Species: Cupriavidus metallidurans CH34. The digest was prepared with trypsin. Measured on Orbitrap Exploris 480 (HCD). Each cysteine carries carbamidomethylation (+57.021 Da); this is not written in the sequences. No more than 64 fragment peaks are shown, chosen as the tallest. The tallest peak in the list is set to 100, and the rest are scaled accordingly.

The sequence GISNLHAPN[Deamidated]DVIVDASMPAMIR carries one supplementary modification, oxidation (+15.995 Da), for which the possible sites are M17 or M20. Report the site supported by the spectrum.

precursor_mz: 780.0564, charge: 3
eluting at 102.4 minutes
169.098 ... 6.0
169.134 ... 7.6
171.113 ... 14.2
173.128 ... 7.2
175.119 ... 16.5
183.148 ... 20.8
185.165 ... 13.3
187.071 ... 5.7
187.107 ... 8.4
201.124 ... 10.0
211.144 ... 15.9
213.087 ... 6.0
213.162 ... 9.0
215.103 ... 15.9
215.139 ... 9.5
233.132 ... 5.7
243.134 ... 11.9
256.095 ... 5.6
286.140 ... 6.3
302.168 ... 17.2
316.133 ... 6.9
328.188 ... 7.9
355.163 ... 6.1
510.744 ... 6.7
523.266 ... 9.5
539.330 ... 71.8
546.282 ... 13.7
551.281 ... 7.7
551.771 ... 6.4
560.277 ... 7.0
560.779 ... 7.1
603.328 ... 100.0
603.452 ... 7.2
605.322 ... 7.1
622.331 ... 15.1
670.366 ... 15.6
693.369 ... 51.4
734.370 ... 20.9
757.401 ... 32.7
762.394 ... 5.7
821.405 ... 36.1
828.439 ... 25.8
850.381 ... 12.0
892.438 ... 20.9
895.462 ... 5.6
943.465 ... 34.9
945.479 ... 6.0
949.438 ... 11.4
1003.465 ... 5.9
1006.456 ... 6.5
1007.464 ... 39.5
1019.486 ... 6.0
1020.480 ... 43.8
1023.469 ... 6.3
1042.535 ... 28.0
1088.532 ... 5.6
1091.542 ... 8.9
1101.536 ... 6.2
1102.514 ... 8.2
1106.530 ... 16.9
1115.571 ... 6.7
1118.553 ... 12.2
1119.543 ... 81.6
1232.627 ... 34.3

M20 fits y5(2+) at 302.168 and y5 at 603.328; the alternative, M17, fails to. M20 carries the modification: GISNLHAPN[Deamidated]DVIVDASMPAM[Oxidation]IR.

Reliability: 0.90
Ion assignments: 603.328 = y5 | 1119.543 = b11 | 539.330 = y5-CH4SO | 693.369 = b7 | 1020.480 = b10 | 1007.464 = y9 | 821.405 = y7 | 943.465 = b19-H2O(2+) | 1232.627 = b12 | 757.401 = y7-CH4SO | 1042.535 = y10-CH4SO | 828.439 = y8-CH4SO | 892.438 = y8 | 734.370 = y6 | 302.168 = y5(2+) | 1106.530 = y10 | 175.119 = y1 | 215.103 = internal-DV | 670.366 = y6-CH4SO | 622.331 = b6 | 171.113 = b2 | 185.165 = internal-VI-CO | 201.124 = internal-IS | 213.162 = internal-VI | 1091.542 = a11 | 187.107 = internal-DV-CO | 1102.514 = b11-NH3 | 328.188 = internal-DVI | 173.128 = internal-IS-CO | 560.779 = b11(2+) isotope | 560.277 = b11(2+) | 316.133 = internal-SMP | 510.744 = b10(2+) | 286.140 = internal-VDA | 1101.536 = b11-H2O | 355.163 = b4-NH3 | 213.087 = internal-PN[Deamidated] | 169.098 = internal-AP | 187.071 = internal-DA | 1088.532 = y10-H2O